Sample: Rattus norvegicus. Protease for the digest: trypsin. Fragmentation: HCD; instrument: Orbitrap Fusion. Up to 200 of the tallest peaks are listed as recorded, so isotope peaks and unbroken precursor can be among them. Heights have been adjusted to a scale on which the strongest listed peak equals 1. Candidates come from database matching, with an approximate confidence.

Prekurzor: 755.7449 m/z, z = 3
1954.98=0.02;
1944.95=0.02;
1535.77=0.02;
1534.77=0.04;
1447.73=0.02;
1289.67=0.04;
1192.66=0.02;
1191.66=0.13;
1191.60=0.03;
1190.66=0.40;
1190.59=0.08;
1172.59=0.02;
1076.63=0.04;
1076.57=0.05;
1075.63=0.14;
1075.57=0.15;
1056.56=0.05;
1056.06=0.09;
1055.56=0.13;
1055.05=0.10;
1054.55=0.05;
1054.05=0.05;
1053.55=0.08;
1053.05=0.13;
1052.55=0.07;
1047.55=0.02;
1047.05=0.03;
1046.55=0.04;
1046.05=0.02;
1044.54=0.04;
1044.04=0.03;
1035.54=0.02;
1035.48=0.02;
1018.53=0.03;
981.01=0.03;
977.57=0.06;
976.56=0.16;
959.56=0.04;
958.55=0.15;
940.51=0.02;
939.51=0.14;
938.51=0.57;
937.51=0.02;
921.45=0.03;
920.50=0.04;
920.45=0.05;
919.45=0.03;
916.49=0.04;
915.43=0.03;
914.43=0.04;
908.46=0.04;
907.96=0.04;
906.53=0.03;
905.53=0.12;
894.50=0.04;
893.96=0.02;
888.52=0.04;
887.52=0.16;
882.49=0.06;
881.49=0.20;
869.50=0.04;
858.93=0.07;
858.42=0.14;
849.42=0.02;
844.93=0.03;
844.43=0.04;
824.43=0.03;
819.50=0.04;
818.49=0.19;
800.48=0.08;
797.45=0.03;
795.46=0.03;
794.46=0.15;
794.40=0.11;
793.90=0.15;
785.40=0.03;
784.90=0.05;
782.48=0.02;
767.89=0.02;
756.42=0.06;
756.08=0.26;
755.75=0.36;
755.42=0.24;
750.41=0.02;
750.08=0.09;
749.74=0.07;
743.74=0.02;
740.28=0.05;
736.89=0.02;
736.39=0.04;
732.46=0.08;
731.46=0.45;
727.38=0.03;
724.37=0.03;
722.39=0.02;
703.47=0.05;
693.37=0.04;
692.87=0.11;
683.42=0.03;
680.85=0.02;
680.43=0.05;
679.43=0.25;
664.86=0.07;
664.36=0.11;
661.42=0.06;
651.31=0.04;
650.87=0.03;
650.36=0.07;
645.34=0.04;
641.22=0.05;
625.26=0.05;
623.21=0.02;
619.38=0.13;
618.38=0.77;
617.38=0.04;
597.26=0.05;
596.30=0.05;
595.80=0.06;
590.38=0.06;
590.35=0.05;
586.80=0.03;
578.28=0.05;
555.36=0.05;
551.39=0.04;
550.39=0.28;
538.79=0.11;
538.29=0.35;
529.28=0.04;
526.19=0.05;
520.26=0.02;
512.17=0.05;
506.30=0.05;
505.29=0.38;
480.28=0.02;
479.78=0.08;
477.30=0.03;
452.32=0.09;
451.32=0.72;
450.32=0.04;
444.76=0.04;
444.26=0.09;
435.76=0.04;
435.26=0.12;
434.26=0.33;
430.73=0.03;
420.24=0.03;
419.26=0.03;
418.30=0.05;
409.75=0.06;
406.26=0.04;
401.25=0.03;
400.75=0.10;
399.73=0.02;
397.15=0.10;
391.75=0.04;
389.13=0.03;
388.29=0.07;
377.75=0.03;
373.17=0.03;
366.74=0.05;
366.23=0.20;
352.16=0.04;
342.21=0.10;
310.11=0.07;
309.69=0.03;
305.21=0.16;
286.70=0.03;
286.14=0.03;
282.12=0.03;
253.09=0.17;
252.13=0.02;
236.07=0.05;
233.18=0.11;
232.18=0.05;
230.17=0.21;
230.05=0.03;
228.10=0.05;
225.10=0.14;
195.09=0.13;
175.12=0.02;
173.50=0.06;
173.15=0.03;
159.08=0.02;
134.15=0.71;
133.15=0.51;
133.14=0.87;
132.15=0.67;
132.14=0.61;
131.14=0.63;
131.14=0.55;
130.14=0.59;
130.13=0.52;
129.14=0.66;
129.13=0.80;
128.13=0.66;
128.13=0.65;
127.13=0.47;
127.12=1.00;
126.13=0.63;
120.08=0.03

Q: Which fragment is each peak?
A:
  451.32 y1 +K(+304.21)
  550.39 y2 +V
  679.43 y3 +E
  794.46 y4 +D
  881.49 y5 +S
  938.51 y6 +G
  1075.57 y7 +H
  538.29 y7 2+
  1190.59 y8 +D
  595.80 y8 2+
  1289.67 y9 +V
  645.34 y9 2+
  680.85 y10 2+ +A
  1447.73 y11 +S
  724.37 y11 2+
  1534.77 y12 +S
  767.89 y12 2+
  824.43 y13 2+ +L
  916.49 y15 2+ +AL
  434.26 b1 +(+304.21)-E
  505.29 b2 +A
  618.38 b3 +L
  731.46 b4 +L
  818.49 b5 +S
  905.53 b6 +S
  976.56 b7 +A
  1075.63 b8 +V
  1190.66 b9 +D
  664.36 b10 2+ +H
  692.87 b11 2+ +G
  736.39 b12 2+ +S
  793.90 b13 2+ +D
  858.42 b14 2+ +E
  907.96 b15 2+ +V
  661.42 y3-H2O
  920.50 y6-H2O
  529.28 y7-H2O 2+
  1172.59 y8-H2O
  586.80 y8-H2O 2+
  800.48 b5-H2O
  887.52 b6-H2O
  958.55 b7-H2O
  727.38 b12-H2O 2+
  784.90 b13-H2O 2+
  849.42 b14-H2O 2+
  406.26 a1
  477.30 a2
  590.38 a3
  703.47 a4
  749.74 p-H2O 3+
  755.75 p 3+
  159.08 int(SA)
  195.09 int(HG)
  225.10 int(DH-CO)
  253.09 int(DH)
  282.12 int(HGS)
  286.14 int(AVD)
  310.11 int(DHG)
  352.16 int(VDH)
  373.17 int(SAVD)
  389.13 int(GSDE)
  397.15 int(DHGS)
  305.21 intact tag
  126.13 tag reporter
  127.12 tag reporter
  127.13 tag reporter
  128.13 tag reporter
  128.13 tag reporter
  129.13 tag reporter
  129.14 tag reporter
  130.13 tag reporter
  130.14 tag reporter
  131.14 tag reporter
  131.14 tag reporter
  132.14 tag reporter
  132.15 tag reporter
  133.14 tag reporter
  133.15 tag reporter
  134.15 tag reporter
  435.26 b1 isotope
  452.32 y1 isotope
  506.30 b2 isotope
  538.79 y7 2+ isotope
  551.39 y2 isotope
  596.30 y8 2+ isotope
  619.38 b3 isotope
  664.86 b10 2+ isotope
  680.43 y3 isotope
  693.37 b11 2+ isotope
  732.46 b4 isotope
  736.89 b12 2+ isotope
  750.08 p-H2O 3+ isotope
  750.41 p-H2O 3+ 2nd isotope
  756.08 p 3+ isotope
  756.42 p 3+ 2nd isotope
  785.40 b13-H2O 2+ isotope
  794.40 b13 2+ isotope
  795.46 y4 isotope
  819.50 b5 isotope
  858.93 b14 2+ isotope
  882.49 y5 isotope
  888.52 b6-H2O isotope
  906.53 b6 isotope
  908.46 b15 2+ isotope
  939.51 y6 isotope
  940.51 y6 2nd isotope
  959.56 b7-H2O isotope
  977.57 b7 isotope
  1076.57 y7 isotope
  1076.63 b8 isotope
  1191.60 y8 isotope
  1191.66 b9 isotope
  1192.66 b9 2nd isotope
  1535.77 y12 isotope

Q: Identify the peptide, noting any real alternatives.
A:
* (+304.21)-EALLSSAVDHGSDEVK(+304.21) [99%]

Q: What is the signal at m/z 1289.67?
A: m/z 1289.67 is assigned as y9, that is, the last 9 residues (VDHGSDEVK), charge 1+.

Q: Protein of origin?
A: T-complex protein 1 subunit beta (Cct2, Q5XIM9), residues 139 to 154.